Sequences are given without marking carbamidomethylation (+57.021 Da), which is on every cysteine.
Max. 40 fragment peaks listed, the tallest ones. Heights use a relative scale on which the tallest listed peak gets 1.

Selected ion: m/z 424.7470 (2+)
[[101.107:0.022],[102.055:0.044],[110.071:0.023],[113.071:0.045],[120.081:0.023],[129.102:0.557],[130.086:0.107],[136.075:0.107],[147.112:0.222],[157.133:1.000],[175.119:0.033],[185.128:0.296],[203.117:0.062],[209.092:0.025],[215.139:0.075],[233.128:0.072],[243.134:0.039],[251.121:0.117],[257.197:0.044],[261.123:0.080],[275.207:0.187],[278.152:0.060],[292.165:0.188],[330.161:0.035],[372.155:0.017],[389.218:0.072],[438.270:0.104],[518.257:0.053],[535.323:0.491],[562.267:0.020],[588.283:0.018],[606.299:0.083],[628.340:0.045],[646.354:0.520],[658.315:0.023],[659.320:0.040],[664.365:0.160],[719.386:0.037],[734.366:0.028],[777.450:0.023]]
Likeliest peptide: AIEPYKK
Confidence: 0.99
Molecular formula: C40H65N9O11; Calculated monoisotopic mass: 847.4804 Da; Mass error: -1.1 ppm; Backbone bonds with an ion: 6 of 6; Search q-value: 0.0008; From protein: BCL2/adenovirus E1B 19 kDa protein-interacting protein 2 (BNIP2, Q12982); Location: 146-152; Residues the ladder does not order: none
Fragment annotation: 157.133 = a2 | 129.102 = y1-H2O | 646.354 = y5-H2O | 535.323 = y4 | 185.128 = b2 | 147.112 = y1 | 292.165 = internal YK | 275.207 = y2 | 664.365 = y5 | 136.075 = imm Y | 130.086 = y1-NH3 | 438.270 = y3 | 261.123 = internal PY | 215.139 = internal IE-CO | 233.128 = internal PY-CO | 389.218 = internal PYK | 518.257 = internal EPYK | 257.197 = y2-H2O | 102.055 = imm E | 243.134 = internal IE | 777.450 = y6 | 101.107 = imm K

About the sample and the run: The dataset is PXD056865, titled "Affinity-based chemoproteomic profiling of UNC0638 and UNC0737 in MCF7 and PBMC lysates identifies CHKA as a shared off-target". Sample organism: Homo sapiens. Sample conditions: strain: peripheral blood mononuclear cells; material: whole cell lysate; extract: affinity pull-down on immobilised UNC0965 (biotinylated UNC0638). The protease used was trypsin. Which instrument? Q Exactive. The software merged each recognised isotope cluster into one peak at charge 1.